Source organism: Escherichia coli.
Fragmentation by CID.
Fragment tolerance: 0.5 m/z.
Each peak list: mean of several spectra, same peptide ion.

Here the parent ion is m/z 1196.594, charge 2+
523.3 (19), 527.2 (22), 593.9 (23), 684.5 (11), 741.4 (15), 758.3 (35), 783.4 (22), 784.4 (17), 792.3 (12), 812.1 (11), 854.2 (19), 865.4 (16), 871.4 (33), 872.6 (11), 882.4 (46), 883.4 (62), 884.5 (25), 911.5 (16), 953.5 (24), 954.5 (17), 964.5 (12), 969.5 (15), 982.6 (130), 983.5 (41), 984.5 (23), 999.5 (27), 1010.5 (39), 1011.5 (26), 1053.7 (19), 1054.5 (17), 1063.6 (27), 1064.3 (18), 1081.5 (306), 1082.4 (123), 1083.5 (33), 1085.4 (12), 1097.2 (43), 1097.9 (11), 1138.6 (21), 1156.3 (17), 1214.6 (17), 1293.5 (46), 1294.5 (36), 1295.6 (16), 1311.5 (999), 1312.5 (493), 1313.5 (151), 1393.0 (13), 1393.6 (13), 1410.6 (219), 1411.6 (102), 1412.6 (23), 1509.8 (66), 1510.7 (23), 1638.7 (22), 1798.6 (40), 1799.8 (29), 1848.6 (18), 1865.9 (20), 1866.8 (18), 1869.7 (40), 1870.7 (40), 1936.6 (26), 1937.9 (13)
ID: AGAPLLAC[+57.0215]EVVPSQEETLAQTAH (almost certain)
Modifications: carbamidomethylation on C8; Formula: C102H166N28O36S; Calculated monoisotopic mass: 2391.1740 Da; Explained intensity: 75%; Bond coverage: 9 of 22; Taxon: Escherichia coli; Order not fixed by the main ion series: A1-A3, P4-L6, P12-Q14, E15-L18, A19-H23
Peak assignments:
1311.5 y12
1312.5 y12 M+1
1081.5 b11
1410.6 y13
982.6 b10
1082.4 b11 M+1
1411.6 y13 M+1
1509.8 y14
883.4 b9
1293.5 y12-H2O
1097.2 y20++
983.5 b10 M+1
1870.7 y17 M+1
1869.7 y17
1798.6 y16
1063.6 b11-H2O
999.5 y9
884.5 b9 M+1
1510.7 y14 M+1
527.2 y5
1638.7 y15
1865.9 b18
1866.8 b18 M+1